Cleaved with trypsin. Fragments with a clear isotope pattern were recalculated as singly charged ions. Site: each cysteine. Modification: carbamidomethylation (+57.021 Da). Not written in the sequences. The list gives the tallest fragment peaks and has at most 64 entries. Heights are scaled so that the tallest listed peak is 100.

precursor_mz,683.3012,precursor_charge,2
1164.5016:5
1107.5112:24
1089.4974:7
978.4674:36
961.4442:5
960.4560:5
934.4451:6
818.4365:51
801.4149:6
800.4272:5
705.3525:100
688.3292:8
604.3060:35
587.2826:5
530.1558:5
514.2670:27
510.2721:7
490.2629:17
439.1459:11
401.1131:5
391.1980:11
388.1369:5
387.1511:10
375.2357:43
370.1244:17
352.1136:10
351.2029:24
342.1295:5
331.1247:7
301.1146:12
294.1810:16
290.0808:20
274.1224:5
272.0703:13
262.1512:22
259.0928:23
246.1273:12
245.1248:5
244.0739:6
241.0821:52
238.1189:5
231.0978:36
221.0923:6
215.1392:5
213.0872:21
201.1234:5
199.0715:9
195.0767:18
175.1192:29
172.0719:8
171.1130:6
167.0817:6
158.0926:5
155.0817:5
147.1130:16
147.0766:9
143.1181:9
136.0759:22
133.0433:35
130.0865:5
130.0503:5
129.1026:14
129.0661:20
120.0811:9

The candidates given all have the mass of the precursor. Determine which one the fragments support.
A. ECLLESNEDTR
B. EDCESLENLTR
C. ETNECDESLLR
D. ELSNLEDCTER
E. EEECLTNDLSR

The answer is EEECLTNDLSR, option E. In terms of matched b and y ions, the counts are 3 for A, 1 for B, 2 for C, 1 for D and 11 for E.

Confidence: 0.99
Peak assignments:
133.0433: imm. C(cam)
158.0926: y1-NH3
175.1192: y1
201.1234: internal LS
215.1392: internal LT
231.0978: a2
241.0821: b2-H2O
245.1248: y2-NH3
246.1273: internal CL-CO
259.0928: b2
262.1512: y2
272.0703: internal EC-H2O
274.1224: internal CL
290.0808: internal EC
331.1247: internal TND
370.1244: b3-H2O
375.2357: y3
388.1369: b3
490.2629: y4
530.1558: b4-H2O
587.2826: y5-NH3
604.3060: y5
688.3292: y6-NH3
705.3525: y6
800.4272: y7-H2O
801.4149: y7-NH3
818.4365: y7
960.4560: y8-H2O
961.4442: y8-NH3
978.4674: y8
1089.4974: y9-H2O
1107.5112: y9